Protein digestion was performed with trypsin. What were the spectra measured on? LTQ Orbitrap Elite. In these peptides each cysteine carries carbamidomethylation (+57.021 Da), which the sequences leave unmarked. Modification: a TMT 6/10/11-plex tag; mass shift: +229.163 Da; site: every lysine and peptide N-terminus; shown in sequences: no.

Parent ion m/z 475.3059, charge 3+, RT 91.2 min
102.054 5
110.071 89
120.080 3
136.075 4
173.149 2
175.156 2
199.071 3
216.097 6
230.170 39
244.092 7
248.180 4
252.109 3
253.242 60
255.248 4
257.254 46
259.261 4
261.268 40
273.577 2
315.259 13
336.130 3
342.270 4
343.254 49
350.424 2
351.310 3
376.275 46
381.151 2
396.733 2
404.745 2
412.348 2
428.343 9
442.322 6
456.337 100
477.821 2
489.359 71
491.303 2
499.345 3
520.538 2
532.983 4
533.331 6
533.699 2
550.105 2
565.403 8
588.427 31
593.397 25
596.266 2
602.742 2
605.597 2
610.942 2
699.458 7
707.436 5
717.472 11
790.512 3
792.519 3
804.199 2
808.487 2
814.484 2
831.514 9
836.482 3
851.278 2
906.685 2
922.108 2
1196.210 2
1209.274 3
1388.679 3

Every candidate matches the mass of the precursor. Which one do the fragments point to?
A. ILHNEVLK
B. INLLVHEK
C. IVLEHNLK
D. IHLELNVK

A, sequence ILHNEVLK.

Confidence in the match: almost certain
Peak identities: 102.054 is imm(E), 110.071 is imm(H), 216.097 is int. NE-28, 230.170 is intact tag, 244.092 is int. NE, 252.109 is int. HN, 315.259 is a1, 343.254 is b1, 376.275 is y1, 381.151 is int. HNE, 428.343 is a2, 456.337 is b2, 489.359 is y2, 565.403 is a3, 588.427 is y3, 593.397 is b3, 699.458 is y4-18, 707.436 is b4, 717.472 is y4, 808.487 is a5, 814.484 is y5-17, 831.514 is y5, 836.482 is b5